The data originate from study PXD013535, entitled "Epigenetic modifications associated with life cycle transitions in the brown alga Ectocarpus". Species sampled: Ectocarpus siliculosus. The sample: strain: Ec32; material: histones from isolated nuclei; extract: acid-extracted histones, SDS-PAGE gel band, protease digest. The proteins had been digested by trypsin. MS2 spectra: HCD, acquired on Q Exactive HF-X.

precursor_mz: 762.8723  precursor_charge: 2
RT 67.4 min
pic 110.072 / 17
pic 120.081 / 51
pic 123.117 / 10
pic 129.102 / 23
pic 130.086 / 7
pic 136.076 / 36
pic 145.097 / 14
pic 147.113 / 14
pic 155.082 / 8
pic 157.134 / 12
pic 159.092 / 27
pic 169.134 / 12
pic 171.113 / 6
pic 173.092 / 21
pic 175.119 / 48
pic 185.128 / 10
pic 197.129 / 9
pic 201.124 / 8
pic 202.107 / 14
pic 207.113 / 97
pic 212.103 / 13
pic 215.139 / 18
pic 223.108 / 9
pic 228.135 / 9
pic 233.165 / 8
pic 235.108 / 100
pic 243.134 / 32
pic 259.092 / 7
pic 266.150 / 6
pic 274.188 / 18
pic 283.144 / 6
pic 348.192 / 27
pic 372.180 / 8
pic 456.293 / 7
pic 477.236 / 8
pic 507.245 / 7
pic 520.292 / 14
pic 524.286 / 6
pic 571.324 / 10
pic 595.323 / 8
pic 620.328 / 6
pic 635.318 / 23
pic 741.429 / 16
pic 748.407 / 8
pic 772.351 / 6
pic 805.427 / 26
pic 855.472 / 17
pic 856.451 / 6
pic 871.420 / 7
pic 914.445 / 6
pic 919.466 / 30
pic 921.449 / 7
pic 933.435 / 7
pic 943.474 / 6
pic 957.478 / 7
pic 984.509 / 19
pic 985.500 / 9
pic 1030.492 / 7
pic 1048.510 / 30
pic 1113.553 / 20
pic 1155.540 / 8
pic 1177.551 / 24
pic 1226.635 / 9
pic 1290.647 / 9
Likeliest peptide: SFLEENGLDM[Oxidation]VVR
Confidence: 0.99
Next best: none in contention
Mods: oxidation on M10 | Error: +0.7 ppm | Explained intensity: 64% | Bonds covered: 10 of 12 | Organism: Ectocarpus siliculosus | Observed mass: 1523.730 Da | Residues whose order the peaks leave open: S1-F2, M10-V11
Matched peaks:
235.108 → b2+
207.113 → a2+
120.081 → Imm-F
175.119 → y1+
243.134 → internal LE
1048.510 → y9+
919.466 → y8+
348.192 → b3+
805.427 → y7+
1177.551 → y10+
635.318 → y5+
1113.553 → y10-CH4SO+
984.509 → y9-CH4SO+
274.188 → y2+
215.139 → internal LE-CO
855.472 → y8-CH4SO+
741.429 → y7-CH4SO+
520.292 → y4+
571.324 → y5-CH4SO+
1226.635 → y11-CH4SO+
1290.647 → y11+
748.407 → y6+
477.236 → b4+
372.180 → internal LEE
456.293 → y4-CH4SO+
259.092 → internal EE
1030.492 → y9-H2O+
171.113 → internal GL